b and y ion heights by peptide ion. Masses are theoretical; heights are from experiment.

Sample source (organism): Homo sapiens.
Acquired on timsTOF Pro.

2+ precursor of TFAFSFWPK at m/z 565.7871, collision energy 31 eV
244.166 999 y2
249.123 488 b2
430.245 720 y3
664.345 465 y5
811.414 743 y6
882.451 527 y7

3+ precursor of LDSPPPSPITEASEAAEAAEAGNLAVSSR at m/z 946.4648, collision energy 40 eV
262.151 940 y2
316.150 688 b3
349.183 444 y3
448.251 903 y4
510.256 451 b5
519.289 592 y5
573.299 955 y12^2
607.309 792 b6
632.373 392 y6
673.339 651 y14^2
694.341 999 b7
746.416 252 y7
803.437 444 y8
874.474 681 y9
904.477 400 b9
1003.517 681 y10
1074.554 540 y11
1134.568 429 b11
1145.591 422 y12
1164.569 644 y24^2
1274.634 570 y13

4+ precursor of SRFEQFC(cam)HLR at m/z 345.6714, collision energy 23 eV
288.203 999 y2
391.209 636 b3
425.262 554 y3
520.251 372 b4
585.293 863 y4
732.361 645 y5

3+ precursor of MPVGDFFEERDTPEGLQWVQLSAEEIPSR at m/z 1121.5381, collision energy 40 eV
229.101 661 b2
328.169 881 b3
359.204 614 y3
385.190 700 b4
472.288 574 y4
500.217 684 b5
601.330 330 y5
614.830 904 y11^2
647.286 944 b6
662.287 999 b11^2
707.870 621 y12^2
730.373 944 y6
794.354 338 b7
801.410 252 y7
828.441 590 y14^2
854.370 700 b15^2
888.442 818 y8
910.912 574 b16^2
923.397 401 b8
970.000 527 y17^2
974.941 787 b17^2
1001.526 197 y9
1020.523 818 y18^2
1067.981 865 b18^2
1117.515 850 b19^2
1129.585 496 y10
1181.544 574 b20^2
1220.609 669 y21^2
1228.653 747 y11
1238.086 700 b21^2
1281.602 606 b22^2
1317.121 181 b23^2
1414.733 519 y12
1424.615 464 b12
1502.705 448 b26^2

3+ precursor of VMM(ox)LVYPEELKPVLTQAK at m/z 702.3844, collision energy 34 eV
378.152 205 b3
378.734 810 y7^2
447.256 574 y4
491.236 393 b4
560.340 661 y5
590.304 716 b5
659.409 322 y6
676.893 802 y12^2
756.461 999 y7
758.424 598 y13^2
807.959 771 y14^2
864.501 763 y15^2
884.556 472 y8
938.018 440 y16^2
944.502 425 b16^2
997.640 559 y9
1003.539 779 y17^2
1108.505 338 b9

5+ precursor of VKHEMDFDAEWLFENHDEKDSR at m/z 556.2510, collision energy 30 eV
262.151 648 y2
317.661 409 y5^2
370.673 428 b6^2
377.178 324 y3
443.704 35 y7^2
444.208 448 b7^2
494.272 305 b4
500.726 505 y8^2
501.721 390 b8^2
505.273 270 y4
537.240 251 b9^2
565.247 281 y9^2
601.761 359 b10^2
625.313 201 b5
634.315 289 y5
638.781 999 y10^2
694.801 228 b11^2
695.323 644 y11^2
740.340 201 b6
749.342 679 y6
751.343 116 b12^2
788.363 520 y12^2
824.877 201 b13^2
886.401 220 y7
887.408 255 b7
888.403 69 y14^2
889.398 35 b14^2
1000.444 432 y8
1002.435 305 b8
1073.472 278 b9
1129.487 212 y9
1202.515 347 b10
1258.545 73 b20^2
1276.555 170 y10

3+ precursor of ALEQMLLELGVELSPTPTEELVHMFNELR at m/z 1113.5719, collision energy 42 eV
442.230 467 b4
573.270 514 b5
644.329 514 y10^2
686.354 728 b6
799.438 467 b7
906.951 747 y15^2
928.481 215 b8
950.467 821 y16^2
1007.009 336 y17^2
1041.565 486 b9
1071.530 999 y18^2
1098.586 448 b10
1149.575 607 y20^2
1197.655 570 b11

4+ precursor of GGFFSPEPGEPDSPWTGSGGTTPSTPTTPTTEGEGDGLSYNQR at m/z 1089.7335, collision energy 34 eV
409.187 414 b4
417.220 473 y3
496.219 365 b5
580.284 387 y4
593.272 317 b6
598.271 430 y11^2
667.316 913 y5
713.316 483 y13^2
722.314 999 b7
780.400 333 y6
812.366 548 y15^2
837.421 424 y7
952.448 226 y8
961.940 242 y18^2
1005.431 354 b10
1009.470 370 y9
1012.464 290 y19^2
1055.980 569 y20^2
1102.484 462 b11
1104.506 403 y21^2
1138.512 381 y10
1155.030 360 y22^2
1195.534 113 y11
1205.554 150 y23^2
1587.675 107 b15
1623.724 258 y15

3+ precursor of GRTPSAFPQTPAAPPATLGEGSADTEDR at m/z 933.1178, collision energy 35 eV
407.714 541 b8^2
471.743 315 b9^2
499.262 546 b5
520.236 472 y4
522.267 423 b10^2
570.299 212 b6
575.255 399 y11^2
606.312 517 b12^2
625.778 409 y12^2
635.263 221 y5
641.831 881 b13^2
690.357 537 b14^2
706.300 310 y6
717.368 807 b7
758.350 999 y15^2
793.332 182 y7
793.868 364 y16^2
814.421 300 b8
824.926 413 b17^2
850.354 374 y8
877.913 389 y18^2
881.468 389 b18^2
928.437 300 y19^2
942.479 162 b9
974.500 413 b20^2
979.396 177 y9
1003.010 384 b21^2
1036.418 389 y10
1040.993 472 y21^2
1043.527 202 b10
1211.617 192 b12
1250.550 192 y12
1282.654 276 b13
1418.639 182 y14
1515.692 212 y15

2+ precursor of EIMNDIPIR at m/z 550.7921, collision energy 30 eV
243.134 279 b2
374.174 209 b3
385.256 999 y3
498.340 585 y4
603.244 87 b5
613.367 326 y5
727.410 590 y6
813.381 212 b7
858.450 414 y7

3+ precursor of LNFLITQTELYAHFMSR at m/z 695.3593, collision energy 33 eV
228.134 526 b2
375.203 920 b3
677.319 614 y5
742.354 657 y12^2
748.356 964 y6
798.896 999 y13^2
855.438 885 y14^2
911.419 342 y7
928.972 579 y15^2
985.993 868 y16^2
1024.503 184 y8
1544.811 605 b13

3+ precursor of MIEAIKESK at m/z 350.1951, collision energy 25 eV
245.132 621 b2
338.205 784 y6^2
363.187 999 y3
374.174 548 b3
459.269 141 y8^2
491.282 659 y4
604.366 429 y5
675.404 681 y6
804.446 385 y7
815.433 725 b7

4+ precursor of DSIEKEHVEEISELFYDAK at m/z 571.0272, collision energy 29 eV
218.150 169 y2
316.150 104 b3
322.158 176 y5^2
333.177 217 y3
378.700 98 y6^2
420.198 206 b7^2
443.221 63 y7^2
445.193 106 b4
469.733 78 b8^2
496.240 842 y4
534.254 152 b9^2
573.288 88 b5
598.775 434 b10^2
643.309 999 y5
655.317 170 b11^2
672.322 99 y11^2
698.833 137 b12^2
702.330 67 b6
756.393 139 y6
763.354 80 b13^2
819.896 78 b14^2
839.389 118 b7
885.435 73 y7
938.458 69 b8
972.467 76 y8
1067.500 34 b9
1067.994 9 b18^2
1085.551 46 y9
1196.543 29 b10
1214.594 24 y10
1309.627 52 b11
1525.702 51 b13